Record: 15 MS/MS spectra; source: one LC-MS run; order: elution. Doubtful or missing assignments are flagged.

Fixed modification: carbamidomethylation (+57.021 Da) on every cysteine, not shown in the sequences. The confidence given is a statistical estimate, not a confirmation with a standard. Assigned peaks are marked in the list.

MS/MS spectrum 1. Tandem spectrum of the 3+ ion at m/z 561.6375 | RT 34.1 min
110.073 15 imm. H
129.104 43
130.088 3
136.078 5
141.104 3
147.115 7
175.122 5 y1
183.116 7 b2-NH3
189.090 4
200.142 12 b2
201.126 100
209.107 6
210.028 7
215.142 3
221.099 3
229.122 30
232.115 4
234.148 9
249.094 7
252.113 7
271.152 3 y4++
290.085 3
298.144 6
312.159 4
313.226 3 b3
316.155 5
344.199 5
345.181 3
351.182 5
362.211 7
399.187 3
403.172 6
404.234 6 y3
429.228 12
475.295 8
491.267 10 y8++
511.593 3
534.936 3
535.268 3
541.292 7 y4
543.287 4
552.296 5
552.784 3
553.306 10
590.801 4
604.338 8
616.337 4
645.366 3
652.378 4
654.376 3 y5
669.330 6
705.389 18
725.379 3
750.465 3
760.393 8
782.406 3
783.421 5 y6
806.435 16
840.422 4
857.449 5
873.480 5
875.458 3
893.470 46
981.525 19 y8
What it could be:
1. AKLECVPTELHTQR with an M+1 precursor | confident, 99%
Explained intensity: 17%; Cleavages seen: 8 of 13; Precursor neutral mass: 1681.891 Da (M+1 peak)

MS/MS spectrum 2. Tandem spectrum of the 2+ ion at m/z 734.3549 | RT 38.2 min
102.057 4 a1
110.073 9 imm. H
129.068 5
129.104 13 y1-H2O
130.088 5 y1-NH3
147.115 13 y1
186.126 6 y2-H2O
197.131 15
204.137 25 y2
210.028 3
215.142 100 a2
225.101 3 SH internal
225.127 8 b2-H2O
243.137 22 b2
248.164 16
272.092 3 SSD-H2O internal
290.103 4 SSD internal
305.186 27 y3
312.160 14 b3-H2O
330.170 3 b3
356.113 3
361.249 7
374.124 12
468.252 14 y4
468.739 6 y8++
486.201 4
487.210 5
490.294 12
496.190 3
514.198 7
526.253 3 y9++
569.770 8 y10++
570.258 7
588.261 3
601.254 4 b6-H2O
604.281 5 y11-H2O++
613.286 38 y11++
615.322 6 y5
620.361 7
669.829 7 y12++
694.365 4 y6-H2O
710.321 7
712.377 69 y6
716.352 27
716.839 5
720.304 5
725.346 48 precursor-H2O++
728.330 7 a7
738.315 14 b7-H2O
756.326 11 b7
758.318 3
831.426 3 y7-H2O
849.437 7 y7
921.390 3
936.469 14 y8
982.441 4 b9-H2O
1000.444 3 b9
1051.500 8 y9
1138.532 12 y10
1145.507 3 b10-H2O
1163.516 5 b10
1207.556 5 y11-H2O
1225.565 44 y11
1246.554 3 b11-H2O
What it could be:
1. EISSDSHPFYTGK | confident, 99%
Explained intensity: 80%; Cleavages seen: 12 of 12; Protein: Large ribosomal subunit protein bL31B (rpmE2, A0A1D2LJ72); Organism: Brochothrix thermosphacta; Precursor neutral mass: 1466.695 Da

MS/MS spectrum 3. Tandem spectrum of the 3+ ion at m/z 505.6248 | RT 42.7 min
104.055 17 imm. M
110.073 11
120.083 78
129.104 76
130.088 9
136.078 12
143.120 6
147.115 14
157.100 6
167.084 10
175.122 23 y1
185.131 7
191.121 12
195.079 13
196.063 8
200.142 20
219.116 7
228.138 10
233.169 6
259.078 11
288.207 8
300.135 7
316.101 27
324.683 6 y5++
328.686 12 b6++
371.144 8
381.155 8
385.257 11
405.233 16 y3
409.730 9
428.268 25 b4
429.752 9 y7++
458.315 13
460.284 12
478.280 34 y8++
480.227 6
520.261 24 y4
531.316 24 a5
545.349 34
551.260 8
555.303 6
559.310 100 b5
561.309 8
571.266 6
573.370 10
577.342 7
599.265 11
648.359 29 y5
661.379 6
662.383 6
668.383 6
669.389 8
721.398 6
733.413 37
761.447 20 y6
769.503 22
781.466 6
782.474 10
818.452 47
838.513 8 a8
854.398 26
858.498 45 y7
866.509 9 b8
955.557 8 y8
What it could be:
1. RIASMPPLKDVMR with an M+1 precursor | confident, 99%
Explained intensity: 37%; Cleavages seen: 8 of 12; Precursor neutral mass: 1513.853 Da (M+1 peak)

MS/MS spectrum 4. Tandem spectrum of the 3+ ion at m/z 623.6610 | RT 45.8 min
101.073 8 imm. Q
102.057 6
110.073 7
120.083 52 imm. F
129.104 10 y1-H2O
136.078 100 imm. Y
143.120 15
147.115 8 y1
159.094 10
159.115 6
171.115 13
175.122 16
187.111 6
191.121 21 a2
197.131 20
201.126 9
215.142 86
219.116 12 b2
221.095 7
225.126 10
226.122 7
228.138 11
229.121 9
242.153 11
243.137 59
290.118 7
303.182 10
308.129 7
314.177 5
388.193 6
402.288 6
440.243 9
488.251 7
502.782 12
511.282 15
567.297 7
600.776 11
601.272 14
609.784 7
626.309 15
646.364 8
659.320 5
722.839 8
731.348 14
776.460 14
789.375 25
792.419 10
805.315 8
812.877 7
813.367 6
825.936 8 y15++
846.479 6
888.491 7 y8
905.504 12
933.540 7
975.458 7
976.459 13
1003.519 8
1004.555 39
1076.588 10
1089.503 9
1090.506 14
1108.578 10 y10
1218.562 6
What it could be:
1. FASDVQLGYN[Deamidated]GKDVNLK | unlikely, 30%
Precursor neutral mass: 1867.961 Da

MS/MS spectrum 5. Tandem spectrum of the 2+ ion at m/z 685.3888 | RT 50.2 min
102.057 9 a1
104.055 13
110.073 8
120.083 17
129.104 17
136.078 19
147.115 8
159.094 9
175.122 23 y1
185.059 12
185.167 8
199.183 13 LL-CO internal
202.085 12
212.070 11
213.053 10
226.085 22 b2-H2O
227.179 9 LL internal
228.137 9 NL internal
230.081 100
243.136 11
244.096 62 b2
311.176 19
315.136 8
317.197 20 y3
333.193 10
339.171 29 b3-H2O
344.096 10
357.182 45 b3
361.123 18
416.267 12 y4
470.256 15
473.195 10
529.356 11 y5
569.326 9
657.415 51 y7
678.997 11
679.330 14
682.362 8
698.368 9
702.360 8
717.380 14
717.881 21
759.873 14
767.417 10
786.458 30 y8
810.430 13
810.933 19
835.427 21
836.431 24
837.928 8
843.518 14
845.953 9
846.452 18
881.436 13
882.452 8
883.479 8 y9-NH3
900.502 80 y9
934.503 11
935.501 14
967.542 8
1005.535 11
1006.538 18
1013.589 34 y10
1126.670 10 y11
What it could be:
1. ENLLNEGALVAAR | confident, 99%
Explained intensity: 42%; Cleavages seen: 9 of 12; Protein: ATP-dependent zinc metalloprotease FtsH (ftsH, A0A1D2KGM4); Organism: Brochothrix thermosphacta; Precursor neutral mass: 1368.763 Da

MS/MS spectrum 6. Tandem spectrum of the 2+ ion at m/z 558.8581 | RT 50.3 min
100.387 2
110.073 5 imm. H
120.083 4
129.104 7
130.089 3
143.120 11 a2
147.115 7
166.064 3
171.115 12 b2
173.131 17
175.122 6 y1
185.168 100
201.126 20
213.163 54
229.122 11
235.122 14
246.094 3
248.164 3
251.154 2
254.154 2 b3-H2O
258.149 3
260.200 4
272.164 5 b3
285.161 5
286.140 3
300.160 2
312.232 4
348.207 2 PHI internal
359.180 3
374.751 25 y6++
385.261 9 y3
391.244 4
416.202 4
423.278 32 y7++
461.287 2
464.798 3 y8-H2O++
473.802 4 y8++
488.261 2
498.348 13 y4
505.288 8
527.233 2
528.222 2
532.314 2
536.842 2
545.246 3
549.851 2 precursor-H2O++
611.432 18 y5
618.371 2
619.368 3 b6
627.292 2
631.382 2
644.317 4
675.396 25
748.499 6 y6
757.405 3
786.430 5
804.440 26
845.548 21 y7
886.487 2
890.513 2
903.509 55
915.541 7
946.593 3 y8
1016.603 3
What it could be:
1. GITPHIIPIR | confident, 99%
Explained intensity: 29%; Cleavages seen: 7 of 9; Protein: Peptidase T (pepT, A0A1D2LGF3); Organism: Brochothrix thermosphacta; Precursor neutral mass: 1115.702 Da

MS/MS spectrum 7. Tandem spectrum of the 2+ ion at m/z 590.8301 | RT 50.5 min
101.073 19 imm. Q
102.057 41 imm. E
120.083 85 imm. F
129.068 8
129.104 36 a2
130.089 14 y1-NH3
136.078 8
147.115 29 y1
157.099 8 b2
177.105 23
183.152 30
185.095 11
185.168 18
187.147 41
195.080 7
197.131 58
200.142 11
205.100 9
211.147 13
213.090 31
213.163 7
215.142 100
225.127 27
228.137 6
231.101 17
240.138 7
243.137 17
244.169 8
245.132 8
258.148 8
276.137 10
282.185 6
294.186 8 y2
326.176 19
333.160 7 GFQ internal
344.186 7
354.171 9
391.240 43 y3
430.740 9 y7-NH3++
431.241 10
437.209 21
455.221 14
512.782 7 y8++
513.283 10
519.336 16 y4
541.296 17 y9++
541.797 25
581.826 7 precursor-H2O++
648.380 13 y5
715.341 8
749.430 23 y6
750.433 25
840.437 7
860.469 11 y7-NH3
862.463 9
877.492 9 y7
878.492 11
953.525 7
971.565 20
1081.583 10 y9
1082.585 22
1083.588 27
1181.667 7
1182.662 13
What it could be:
1. VGFQTEKPFK | confident, 99%
Explained intensity: 35%; Cleavages seen: 9 of 9; Precursor neutral mass: 1179.646 Da

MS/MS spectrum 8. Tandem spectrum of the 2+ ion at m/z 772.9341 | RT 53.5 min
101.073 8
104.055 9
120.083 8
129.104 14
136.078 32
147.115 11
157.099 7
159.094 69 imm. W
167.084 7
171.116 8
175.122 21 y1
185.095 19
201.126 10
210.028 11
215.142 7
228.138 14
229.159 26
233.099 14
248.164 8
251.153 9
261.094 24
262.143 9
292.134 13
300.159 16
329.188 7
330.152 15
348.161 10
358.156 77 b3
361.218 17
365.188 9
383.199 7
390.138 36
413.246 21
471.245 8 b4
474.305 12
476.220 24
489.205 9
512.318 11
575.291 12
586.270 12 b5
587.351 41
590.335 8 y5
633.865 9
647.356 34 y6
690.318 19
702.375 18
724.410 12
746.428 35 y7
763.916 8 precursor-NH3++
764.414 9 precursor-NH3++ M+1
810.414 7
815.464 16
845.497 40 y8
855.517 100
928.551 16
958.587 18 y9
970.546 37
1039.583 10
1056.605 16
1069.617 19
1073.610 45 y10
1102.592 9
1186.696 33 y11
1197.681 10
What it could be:
1. NGWIDIVVGGETKR with an M+1 precursor | probable, 90%
Explained intensity: 34%; Cleavages seen: 8 of 13; Protein: Aspartyl/glutamyl-tRNA(Asn/Gln) amidotransferase subunit B (gatB, A0A1D2LXJ6); Organism: Brochothrix thermosphacta; Precursor neutral mass: 1543.854 Da (M+1 peak)

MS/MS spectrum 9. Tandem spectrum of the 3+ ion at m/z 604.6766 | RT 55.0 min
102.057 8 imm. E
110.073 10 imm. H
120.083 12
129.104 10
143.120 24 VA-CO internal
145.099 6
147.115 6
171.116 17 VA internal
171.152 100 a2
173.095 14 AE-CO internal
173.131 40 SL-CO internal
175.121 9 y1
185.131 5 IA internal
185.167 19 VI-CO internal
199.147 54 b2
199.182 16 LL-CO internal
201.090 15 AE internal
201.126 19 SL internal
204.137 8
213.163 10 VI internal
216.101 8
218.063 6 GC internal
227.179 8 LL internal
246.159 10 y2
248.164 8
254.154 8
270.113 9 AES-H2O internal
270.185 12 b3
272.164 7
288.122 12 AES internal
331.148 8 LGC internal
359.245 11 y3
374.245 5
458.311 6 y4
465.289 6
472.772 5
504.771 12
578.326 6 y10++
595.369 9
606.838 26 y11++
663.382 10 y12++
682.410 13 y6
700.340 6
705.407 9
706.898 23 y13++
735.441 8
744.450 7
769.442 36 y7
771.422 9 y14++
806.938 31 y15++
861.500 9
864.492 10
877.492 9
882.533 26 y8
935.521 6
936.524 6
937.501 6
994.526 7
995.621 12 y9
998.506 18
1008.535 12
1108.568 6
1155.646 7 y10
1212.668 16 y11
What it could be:
1. VVAESLGCLLSSHVIAR with an M+1 precursor | confident, 99%
Explained intensity: 74%; Cleavages seen: 14 of 16; Protein: BMC domain-containing protein (BTBSAS_20040, A0A1D2K2J0); Organism: Brochothrix thermosphacta; Precursor neutral mass: 1811.008 Da (M+1 peak)

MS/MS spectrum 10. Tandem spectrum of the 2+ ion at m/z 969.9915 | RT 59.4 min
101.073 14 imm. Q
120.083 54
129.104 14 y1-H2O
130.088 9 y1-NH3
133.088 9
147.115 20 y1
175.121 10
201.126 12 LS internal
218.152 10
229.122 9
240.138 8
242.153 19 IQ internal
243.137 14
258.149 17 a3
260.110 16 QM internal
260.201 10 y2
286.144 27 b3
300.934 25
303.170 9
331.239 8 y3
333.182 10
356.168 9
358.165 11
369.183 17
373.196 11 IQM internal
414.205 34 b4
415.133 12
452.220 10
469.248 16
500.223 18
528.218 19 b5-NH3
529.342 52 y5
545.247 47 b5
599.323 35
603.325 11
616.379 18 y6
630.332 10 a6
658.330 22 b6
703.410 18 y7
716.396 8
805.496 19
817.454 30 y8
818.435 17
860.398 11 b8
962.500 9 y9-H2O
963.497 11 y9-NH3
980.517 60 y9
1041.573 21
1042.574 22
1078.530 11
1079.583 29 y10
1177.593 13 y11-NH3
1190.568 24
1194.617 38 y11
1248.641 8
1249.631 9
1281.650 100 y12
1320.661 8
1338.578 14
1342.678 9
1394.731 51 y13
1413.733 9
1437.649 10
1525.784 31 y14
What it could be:
1. N[Deamidated]GIQMLSDVYNSSPTALK | confident, 98%
Explained intensity: 62%; Cleavages seen: 14 of 17; Protein: UDP-N-acetylmuramoyl-tripeptide--D-alanyl-D-alanine ligase (murF, A0A2X0PWY2); Organism: Brochothrix thermosphacta; Precursor neutral mass: 1937.968 Da

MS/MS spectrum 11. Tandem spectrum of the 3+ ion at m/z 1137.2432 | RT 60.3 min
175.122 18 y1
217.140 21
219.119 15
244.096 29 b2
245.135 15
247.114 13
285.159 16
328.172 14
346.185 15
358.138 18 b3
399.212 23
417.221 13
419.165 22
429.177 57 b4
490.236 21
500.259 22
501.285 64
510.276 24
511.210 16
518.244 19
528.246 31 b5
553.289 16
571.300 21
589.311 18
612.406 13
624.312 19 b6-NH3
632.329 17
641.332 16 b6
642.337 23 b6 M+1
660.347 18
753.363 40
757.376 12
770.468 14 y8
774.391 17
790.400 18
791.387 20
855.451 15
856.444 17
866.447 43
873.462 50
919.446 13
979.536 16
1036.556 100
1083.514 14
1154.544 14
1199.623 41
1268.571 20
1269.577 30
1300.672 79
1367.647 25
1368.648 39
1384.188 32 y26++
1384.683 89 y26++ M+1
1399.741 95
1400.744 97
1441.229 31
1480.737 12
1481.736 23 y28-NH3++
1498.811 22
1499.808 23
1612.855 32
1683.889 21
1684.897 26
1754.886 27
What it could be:
1. NENAVLPVSAYMDGSHYGIEDVYLGTPAVIGR with an M+2 precursor | possible, 60%
Precursor neutral mass: 3408.708 Da (M+2 peak)

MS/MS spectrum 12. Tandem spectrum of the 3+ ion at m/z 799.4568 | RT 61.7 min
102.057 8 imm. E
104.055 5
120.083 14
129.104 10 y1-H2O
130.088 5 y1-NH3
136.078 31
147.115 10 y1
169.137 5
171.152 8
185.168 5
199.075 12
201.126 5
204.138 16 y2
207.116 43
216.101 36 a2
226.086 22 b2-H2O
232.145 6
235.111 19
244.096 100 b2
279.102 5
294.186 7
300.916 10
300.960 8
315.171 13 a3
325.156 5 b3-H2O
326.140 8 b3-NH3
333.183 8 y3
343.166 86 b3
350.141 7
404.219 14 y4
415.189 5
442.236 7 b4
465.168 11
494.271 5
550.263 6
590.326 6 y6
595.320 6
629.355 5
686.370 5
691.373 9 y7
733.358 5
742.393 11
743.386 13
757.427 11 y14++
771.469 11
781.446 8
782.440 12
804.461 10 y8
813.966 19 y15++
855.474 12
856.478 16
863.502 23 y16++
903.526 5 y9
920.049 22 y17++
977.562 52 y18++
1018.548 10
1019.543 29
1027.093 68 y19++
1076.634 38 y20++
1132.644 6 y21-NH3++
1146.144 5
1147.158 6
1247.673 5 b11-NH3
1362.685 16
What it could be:
1. NEVVDIVIRPEDLVLTSVAEGK with an M+1 precursor | confident, 99%
Explained intensity: 61%; Cleavages seen: 15 of 21; Protein: ABC transporter ATP-binding protein (potA, A0A1D2K0H1); Organism: Brochothrix thermosphacta; Precursor neutral mass: 2395.349 Da (M+1 peak)

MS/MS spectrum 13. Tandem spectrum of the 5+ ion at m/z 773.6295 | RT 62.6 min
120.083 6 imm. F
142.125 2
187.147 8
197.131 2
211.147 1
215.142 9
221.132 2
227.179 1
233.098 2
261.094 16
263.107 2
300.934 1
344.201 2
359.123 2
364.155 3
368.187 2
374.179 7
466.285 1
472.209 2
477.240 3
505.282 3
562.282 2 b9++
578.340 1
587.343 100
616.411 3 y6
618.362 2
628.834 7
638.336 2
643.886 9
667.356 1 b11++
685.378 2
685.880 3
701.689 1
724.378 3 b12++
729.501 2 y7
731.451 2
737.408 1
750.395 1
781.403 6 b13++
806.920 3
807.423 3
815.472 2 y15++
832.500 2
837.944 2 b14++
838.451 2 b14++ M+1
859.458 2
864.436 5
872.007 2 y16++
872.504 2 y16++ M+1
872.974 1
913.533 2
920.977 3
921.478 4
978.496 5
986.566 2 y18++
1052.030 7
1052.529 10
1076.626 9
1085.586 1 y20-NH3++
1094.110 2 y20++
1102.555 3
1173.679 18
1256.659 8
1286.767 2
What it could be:
1. IREDVPHFEPLNNLSQTQLADKTQDELLAILTAK with an M+3 precursor | probable, 90%
Explained intensity: 11%; Cleavages seen: 10 of 33; Precursor neutral mass: 3863.111 Da (M+3 peak)

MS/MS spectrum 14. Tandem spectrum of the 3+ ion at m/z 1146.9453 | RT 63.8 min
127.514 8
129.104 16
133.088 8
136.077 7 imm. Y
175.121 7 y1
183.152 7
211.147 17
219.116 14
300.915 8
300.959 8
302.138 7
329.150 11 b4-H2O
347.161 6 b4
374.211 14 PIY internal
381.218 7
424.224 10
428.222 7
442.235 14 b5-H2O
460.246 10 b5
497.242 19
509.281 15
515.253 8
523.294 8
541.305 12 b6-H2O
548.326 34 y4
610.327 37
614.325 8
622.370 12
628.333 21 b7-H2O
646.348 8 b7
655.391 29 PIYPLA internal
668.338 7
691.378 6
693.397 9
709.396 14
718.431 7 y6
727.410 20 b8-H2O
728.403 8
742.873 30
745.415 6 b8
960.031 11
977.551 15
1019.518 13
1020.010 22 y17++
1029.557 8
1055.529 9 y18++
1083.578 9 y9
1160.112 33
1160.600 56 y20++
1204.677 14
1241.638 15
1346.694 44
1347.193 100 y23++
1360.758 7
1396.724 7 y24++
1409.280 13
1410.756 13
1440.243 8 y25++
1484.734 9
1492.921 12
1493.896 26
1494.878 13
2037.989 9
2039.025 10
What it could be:
1. TTGSIVSVPIYPLAPQN[Deamidated]SYHEVFSMAVPLYR with an M+1 precursor | likely, 70%
2. TTGSIVSVPIYPLAPQ[Deamidated]NSYHEVFSMAVPLYR with an M+1 precursor | unlikely, 15%
3. TTGSIVSVPIYPLAPQNSYHEVFSMAVPLYR with an M+2 precursor | unlikely, 5%
Deamidation and a 13C precursor both add about 1 Da.
Precursor neutral mass: 3437.814 Da (M+1 peak)

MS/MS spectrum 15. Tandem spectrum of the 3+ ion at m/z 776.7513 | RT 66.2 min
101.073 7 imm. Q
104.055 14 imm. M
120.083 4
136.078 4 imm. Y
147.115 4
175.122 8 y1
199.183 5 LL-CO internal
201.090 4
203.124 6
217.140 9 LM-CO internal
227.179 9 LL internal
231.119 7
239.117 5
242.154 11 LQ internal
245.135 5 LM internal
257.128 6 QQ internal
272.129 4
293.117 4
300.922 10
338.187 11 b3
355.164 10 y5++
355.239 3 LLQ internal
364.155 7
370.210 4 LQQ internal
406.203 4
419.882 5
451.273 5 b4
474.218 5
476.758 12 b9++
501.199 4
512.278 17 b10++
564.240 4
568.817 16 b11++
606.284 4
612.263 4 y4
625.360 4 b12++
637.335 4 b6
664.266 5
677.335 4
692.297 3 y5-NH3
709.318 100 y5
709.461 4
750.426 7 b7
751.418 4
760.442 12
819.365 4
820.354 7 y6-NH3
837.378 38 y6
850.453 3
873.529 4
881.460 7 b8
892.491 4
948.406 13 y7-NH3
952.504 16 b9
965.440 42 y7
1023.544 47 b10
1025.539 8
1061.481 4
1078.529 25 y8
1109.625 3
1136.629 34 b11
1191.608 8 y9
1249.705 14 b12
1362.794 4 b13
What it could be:
1. SLHIGELMAALLLQQPNCYR with an M+1 precursor | confident, 99%
Explained intensity: 79%; Cleavages seen: 14 of 19; Precursor neutral mass: 2327.232 Da (M+1 peak)

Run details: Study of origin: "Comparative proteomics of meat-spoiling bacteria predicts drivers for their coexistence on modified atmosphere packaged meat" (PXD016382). Five meat-spoiling bacteria (Brochothrix thermosphacta and four lactic acid bacteria of the genera Carnobacterium and Leuconostoc) were grown in a meat simulation medium under constant aeration with air, 100% N2, 30% CO2/70% O2 or 30% CO2/70% N2. The study asks how oxygen and carbon dioxide reshape each species' proteome, using label-free quantitative proteomics of exponential-phase cells from triplicate cultures. Sample details: material: bacterial cells; medium: meat simulation medium; time: exponential growth phase. Proteolytic enzyme: trypsin. The instrument in this experiment was Q Exactive HF-X; ions were fragmented by HCD.